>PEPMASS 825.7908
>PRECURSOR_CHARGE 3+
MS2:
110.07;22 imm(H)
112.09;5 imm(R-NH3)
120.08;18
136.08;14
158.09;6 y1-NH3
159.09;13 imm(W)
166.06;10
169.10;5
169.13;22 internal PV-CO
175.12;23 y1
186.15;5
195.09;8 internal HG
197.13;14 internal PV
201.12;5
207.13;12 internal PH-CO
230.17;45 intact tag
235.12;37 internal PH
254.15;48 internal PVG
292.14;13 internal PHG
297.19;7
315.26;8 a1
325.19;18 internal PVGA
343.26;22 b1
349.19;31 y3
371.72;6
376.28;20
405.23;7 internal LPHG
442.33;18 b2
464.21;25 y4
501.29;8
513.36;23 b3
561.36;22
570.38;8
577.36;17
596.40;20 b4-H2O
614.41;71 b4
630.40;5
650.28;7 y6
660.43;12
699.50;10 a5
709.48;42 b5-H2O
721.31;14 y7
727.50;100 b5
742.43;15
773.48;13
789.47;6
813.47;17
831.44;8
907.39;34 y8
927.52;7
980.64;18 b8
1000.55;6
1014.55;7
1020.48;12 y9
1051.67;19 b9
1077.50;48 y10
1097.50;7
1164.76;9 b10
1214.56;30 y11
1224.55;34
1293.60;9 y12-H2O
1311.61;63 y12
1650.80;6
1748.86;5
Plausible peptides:
#1 (+229.16)-LVATIPVGALPHGIWAADDSSR - confident
Formula: C109[13C]4H180N29[15N]O32; Precursor mass error: +0.9 ppm; Backbone bonds with an ion: 17 of 21; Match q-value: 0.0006; From protein: YncE family protein (H16_B1303, Q0K1N1); Location: 273-294; Taxon: Cupriavidus necator

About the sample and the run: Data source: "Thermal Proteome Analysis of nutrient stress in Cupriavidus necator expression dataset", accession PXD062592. The sample was prepared from Cupriavidus necator H16. Recorded for this sample: strain: H16; material: cells. Proteolytic enzyme: trypsin. For these measurements the instrument was Q Exactive. Processing: isotope clusters collapsed and converted to charge 1; other peaks left as measured.